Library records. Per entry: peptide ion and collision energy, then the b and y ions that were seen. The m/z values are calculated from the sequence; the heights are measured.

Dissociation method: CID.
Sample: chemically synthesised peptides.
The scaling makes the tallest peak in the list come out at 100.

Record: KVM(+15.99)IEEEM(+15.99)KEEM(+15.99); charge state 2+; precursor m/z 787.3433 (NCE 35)
488.2901  5.55 = b4
552.2334  11.11 = y4
617.3327  11.11 = b5
640.2991  16.66 = b10 2+
673.7617  11.11 = y10 2+
699.2688  11.11 = y5
704.8204  61.13 = b11 2+
723.2958  100.00 = y11 2+
746.3753  66.65 = b6
828.3114  5.55 = y6
875.4179  11.11 = b7
957.3540  11.11 = y7
1022.4533  11.11 = b8
1086.3966  16.66 = y8
1150.5482  11.11 = b9
1199.4806  11.11 = y9
1346.5160  5.55 = y10

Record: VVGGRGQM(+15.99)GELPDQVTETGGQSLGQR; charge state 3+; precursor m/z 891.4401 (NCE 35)
263.6584  1.00 = b6 2+
303.1775  2.00 = y2
344.6905  1.00 = y6 2+
360.1990  22.00 = y3
429.7162  1.00 = b9 2+
452.2358  1.00 = y9 2+
469.2881  3.00 = b5
473.2831  13.00 = y4
494.2375  3.00 = b10 2+
526.3096  1.00 = b6
550.7795  10.00 = b11 2+
560.3151  29.00 = y5
567.2809  4.00 = y11 2+
599.3058  3.00 = b12 2+
616.8151  2.00 = y12 2+
654.3682  5.00 = b7
656.8193  5.00 = b13 2+
680.8444  2.00 = y13 2+
688.3737  11.00 = y6
720.8486  26.00 = b14 2+
738.3578  3.00 = y14 2+
745.3951  30.00 = y7
770.3828  79.00 = b15 2+
786.8843  100.00 = y15 2+
801.4036  8.00 = b8
802.4166  54.00 = y8
820.9067  28.00 = b16 2+
843.4263  17.00 = y16 2+
858.4250  7.00 = b9
903.4643  45.00 = y9
907.9476  2.00 = y17 2+
935.9518  39.99 = b18 2+
964.4625  18.01 = b19 2+
987.4677  21.00 = b10
992.9733  7.00 = b20 2+
1009.9760  4.00 = y19 2+
1032.5068  22.00 = y10
1057.0026  34.01 = b21 2+
1074.0052  2.00 = y20 2+
1100.5518  83.98 = b11
1102.5160  18.99 = y21 2+
1133.5546  54.00 = y11
1157.0607  39.99 = b23 2+
1185.5713  9.00 = b24 2+
1197.6045  2.00 = b12
1232.6229  11.00 = y12
1237.5880  13.00 = y24 2+
1249.6006  20.00 = b25 2+
1312.6315  5.00 = b13
1360.6815  3.00 = y13
1440.6899  2.00 = b14
1475.7085  1.00 = y14
1539.7584  6.00 = b15
1572.7612  9.00 = y15

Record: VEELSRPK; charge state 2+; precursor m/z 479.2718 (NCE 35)
229.1183  42.99 = b2
244.1656  14.00 = y2
357.6927  2.00 = b6 2+
358.1609  24.00 = b3
365.2163  20.00 = y6 2+
400.2667  11.00 = y3
406.2191  2.00 = b7 2+
429.7376  34.01 = y7 2+
471.2449  10.00 = b4
487.2987  39.99 = y4
558.2770  2.00 = b5
600.3828  41.99 = y5
714.3781  25.00 = b6
729.4254  100.00 = y6
811.4308  1.00 = b7
858.4680  10.00 = y7

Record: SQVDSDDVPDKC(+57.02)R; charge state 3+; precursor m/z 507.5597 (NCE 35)
216.0979  13.00 = b2
315.1663  3.00 = b3
338.1658  2.00 = y5 2+
387.7000  8.00 = y6 2+
445.2134  2.00 = y7 2+
546.2429  5.00 = y9 2+
603.7564  27.00 = y10 2+
653.2906  100.00 = y11 2+
675.3243  1.00 = y5
747.2792  2.00 = b7

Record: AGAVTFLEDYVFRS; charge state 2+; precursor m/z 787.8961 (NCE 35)
262.1510  4.00 = y2
299.1714  3.00 = b4
400.2191  4.00 = b5
409.2194  18.99 = y3
508.2878  12.00 = y4
547.2875  7.00 = b6
638.8140  2.00 = y10 2+
660.3715  11.00 = b7
671.3511  16.00 = y5
688.3483  3.00 = y11 2+
735.3748  100.00 = b13 2+
904.4411  6.00 = b9
915.4207  29.00 = y7
1028.5048  25.00 = y8
1067.5044  11.00 = b10
1166.5729  20.00 = b11
1175.5731  16.00 = y9
1276.6208  18.01 = y10
1313.6412  8.00 = b12

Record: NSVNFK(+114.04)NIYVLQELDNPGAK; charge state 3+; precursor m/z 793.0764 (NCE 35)
243.6372  2.00 = y5 2+
275.1714  4.00 = y3
301.1506  8.00 = b3
357.6927  2.00 = y7 2+
372.2242  64.99 = y4
402.7036  2.00 = b6 2+
415.1936  7.00 = b4
486.2671  66.02 = y5
516.2671  4.00 = b8 2+
542.7853  21.00 = y10 2+
562.2620  20.00 = b5
592.3195  8.00 = y11 2+
597.7988  14.00 = b9 2+
601.2940  100.00 = y6
647.3329  37.99 = b10 2+
673.8512  6.00 = y12 2+
703.8750  43.99 = b11 2+
714.3781  97.02 = y7
730.3932  4.00 = y13 2+
767.9042  56.98 = b12 2+
804.3999  10.00 = b6
832.4255  36.01 = b13 2+
843.4207  81.01 = y8
888.9676  54.00 = b14 2+
908.4836  15.00 = y15 2+
918.4428  8.00 = b7
946.4811  29.00 = b15 2+
971.4792  56.98 = y9
982.0178  18.99 = y16 2+
1003.5025  91.02 = b16 2+
1031.5269  23.00 = b8
1039.0393  41.99 = y17 2+
1052.0289  2.00 = b17 2+
1080.5397  14.00 = b18 2+
1084.5634  26.00 = y10
1088.5735  22.00 = y18 2+
1116.0582  18.01 = b19 2+
1183.6317  8.00 = y11
1194.5902  12.00 = b9
1293.6586  24.00 = b10
1346.6951  2.00 = y12
1406.7427  10.00 = b11

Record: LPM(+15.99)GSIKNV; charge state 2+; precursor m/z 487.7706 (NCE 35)
211.1441  4.00 = b2
232.1292  11.00 = y2
358.1795  2.00 = b3
360.2242  8.00 = y3
372.2097  5.00 = b7 2+
382.7022  8.00 = y7 2+
415.2010  2.00 = b4
429.2311  15.00 = b8 2+
431.2286  100.00 = y8 2+
473.3082  3.00 = y4
502.2330  3.00 = b5
560.3402  2.00 = y5
615.3171  9.00 = b6
617.3617  11.00 = y6
743.4120  30.00 = b7
764.3971  12.00 = y7
861.4499  3.00 = y8

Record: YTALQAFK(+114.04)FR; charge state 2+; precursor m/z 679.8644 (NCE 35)
265.1183  5.00 = b2
322.1874  27.00 = y2
336.1554  12.00 = b3
449.2395  14.00 = b4
455.7483  5.00 = y6 2+
512.2903  8.00 = y7 2+
547.8089  30.00 = y8 2+
564.3253  42.99 = y3
577.2980  15.00 = b5
598.3328  7.00 = y9 2+
648.3351  16.00 = b6
711.3937  75.98 = y4
782.4308  100.00 = y5
795.4036  8.00 = b7
910.4894  91.02 = y6
1023.5734  20.00 = y7
1037.5415  20.00 = b8
1094.6106  18.01 = y8
1184.6099  10.00 = b9

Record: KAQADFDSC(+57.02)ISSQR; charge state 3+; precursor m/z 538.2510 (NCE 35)
175.1190  1.00 = y1
239.1244  1.00 = y4 2+
295.6665  8.00 = y5 2+
303.1775  4.00 = y2
328.1979  2.00 = b3
375.6818  9.00 = y6 2+
390.2096  23.00 = y3
399.2350  2.00 = b4
419.1978  6.00 = y7 2+
432.1983  11.00 = b8 2+
476.7113  2.00 = y8 2+
477.2416  100.00 = y4
512.2136  15.00 = b9 2+
514.2620  9.00 = b5
550.2455  4.00 = y9 2+
568.7557  62.99 = b10 2+
590.3256  29.00 = y5
612.2717  30.00 = b11 2+
643.2775  1.00 = y11 2+
655.7877  2.00 = b12 2+
661.3304  2.00 = b6
707.3068  2.00 = y12 2+
719.8170  5.00 = b13 2+
742.8254  3.00 = y13 2+
750.3563  5.00 = y6
776.3574  6.00 = b7
837.3883  1.00 = y7
863.3893  6.00 = b8
1023.4200  9.00 = b9

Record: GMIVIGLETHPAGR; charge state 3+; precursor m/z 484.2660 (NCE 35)
189.0692  11.00 = b2
269.1483  3.00 = y5 2+
302.1533  21.00 = b3
303.1775  3.00 = y3
319.6721  3.00 = y6 2+
384.1934  11.00 = y7 2+
400.2303  5.00 = y4
401.2217  28.00 = b4
440.7354  13.00 = y8 2+
469.2462  95.02 = y9 2+
514.3058  33.01 = b5
525.7881  75.98 = y10 2+
526.2839  47.00 = b10 2+
537.2892  2.00 = y5
571.3272  6.00 = b6
575.3224  79.98 = y11 2+
631.8644  100.00 = y12 2+
684.4113  4.00 = b7
813.4539  1.00 = b8

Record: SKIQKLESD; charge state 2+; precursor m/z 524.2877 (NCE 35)
216.1343  25.29 = b2
221.0768  18.40 = y2
329.2183  18.40 = b3
350.1194  6.90 = y3
414.2529  10.35 = b7 2+
416.7242  17.24 = y7 2+
457.2769  90.82 = b4
457.7689  37.94 = b8 2+
463.2035  10.35 = y4
480.7717  32.18 = y8 2+
585.3719  19.54 = b5
591.2985  31.03 = y5
698.4559  19.54 = b6
719.3570  44.82 = y6
827.4985  40.23 = b7
832.4411  100.00 = y7
914.5306  5.75 = b8

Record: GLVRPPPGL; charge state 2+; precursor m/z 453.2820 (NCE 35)
171.1128  5.00 = b2
270.1812  4.00 = b3
286.1761  4.00 = y3
310.6976  4.00 = b6 2+
359.2239  17.00 = b7 2+
368.2292  7.00 = y7 2+
383.2289  3.00 = y4
387.7347  11.00 = b8 2+
424.7713  1.00 = y8 2+
426.2823  100.00 = b4
480.2816  95.02 = y5
523.3351  2.00 = b5
620.3879  4.00 = b6
636.3828  16.00 = y6
735.4512  22.00 = y7
774.4621  7.00 = b8

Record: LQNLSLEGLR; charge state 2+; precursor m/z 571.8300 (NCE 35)
175.1190  3.00 = y1
242.1499  27.00 = b2
288.2030  4.00 = y2
345.2245  15.00 = y3
356.1928  14.00 = b3
451.2587  2.00 = y8 2+
469.2769  18.01 = b4
474.2671  16.00 = y4
515.2880  9.00 = y9 2+
556.3090  5.00 = b5
587.3511  16.00 = y5
669.3930  4.00 = b6
674.3832  62.99 = y6
787.4672  18.99 = y7
798.4356  6.00 = b7
901.5101  100.00 = y8
968.5411  4.00 = b9

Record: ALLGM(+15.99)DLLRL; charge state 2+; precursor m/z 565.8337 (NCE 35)
185.1284  7.00 = b2
288.2030  18.99 = y2
298.2125  6.00 = b3
355.2340  2.00 = b4
388.7204  2.00 = y6 2+
401.2871  10.00 = y3
473.7731  66.02 = y8 2+
500.2864  100.00 = b9 2+
502.2694  3.00 = b5
514.3712  4.00 = y4
530.3152  4.00 = y9 2+
617.2963  2.00 = b6
629.3981  8.00 = y5
730.3804  5.00 = b7
776.4335  6.00 = y6
833.4550  34.01 = y7
843.4645  11.00 = b8
946.5390  18.01 = y8
999.5656  2.00 = b9